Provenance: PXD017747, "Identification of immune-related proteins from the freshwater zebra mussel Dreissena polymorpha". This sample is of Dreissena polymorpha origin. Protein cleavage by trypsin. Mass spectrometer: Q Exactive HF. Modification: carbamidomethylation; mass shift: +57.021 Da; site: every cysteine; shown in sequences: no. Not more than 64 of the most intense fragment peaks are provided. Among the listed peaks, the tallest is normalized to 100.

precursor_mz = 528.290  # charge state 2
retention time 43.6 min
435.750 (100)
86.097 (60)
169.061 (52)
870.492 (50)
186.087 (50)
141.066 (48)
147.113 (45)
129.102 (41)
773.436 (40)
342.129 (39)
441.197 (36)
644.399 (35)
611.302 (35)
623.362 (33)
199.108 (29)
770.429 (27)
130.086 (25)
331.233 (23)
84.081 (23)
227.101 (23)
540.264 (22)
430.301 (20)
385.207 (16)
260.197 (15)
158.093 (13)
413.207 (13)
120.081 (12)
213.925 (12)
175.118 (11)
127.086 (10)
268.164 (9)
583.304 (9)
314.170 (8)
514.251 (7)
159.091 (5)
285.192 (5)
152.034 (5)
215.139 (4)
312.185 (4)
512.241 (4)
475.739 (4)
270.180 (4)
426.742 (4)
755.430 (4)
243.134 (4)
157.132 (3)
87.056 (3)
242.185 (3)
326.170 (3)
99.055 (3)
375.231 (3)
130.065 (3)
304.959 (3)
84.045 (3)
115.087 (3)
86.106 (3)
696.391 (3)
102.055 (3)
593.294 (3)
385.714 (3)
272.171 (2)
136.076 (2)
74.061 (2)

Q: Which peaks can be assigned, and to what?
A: E-H2O immonium 84.05, K-NH3 immonium 84.08, L/I immonium 86.10, N immonium 87.06, E immonium 102.06, y1-H2O 129.10, y1-NH3 130.09, y1 147.11, a2 158.09, b2-NH3 169.06, b2 186.09, int PE-CO 199.11, int PE 227.10, y2-H2O 242.19, y2 260.20, int VVA 270.18, int DVV 314.17, y3 331.23, int PED 342.13, int DVVA 385.21, y8-H2O^2 426.74, y4 430.30, y8^2 435.75, int PEDV 441.20, int PEDVV 540.26, int PEDVVA 611.30, y6 644.40, y7-H2O 755.43, y7 773.44, y8 870.49

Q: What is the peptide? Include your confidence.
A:
  ANPEDVVAIK	99%

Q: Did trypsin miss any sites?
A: Missed cleavages: none.

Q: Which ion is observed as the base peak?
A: The ion y8^2 accounts for m/z 435.750: the last 8 residues (PEDVVAIK), charge 2+.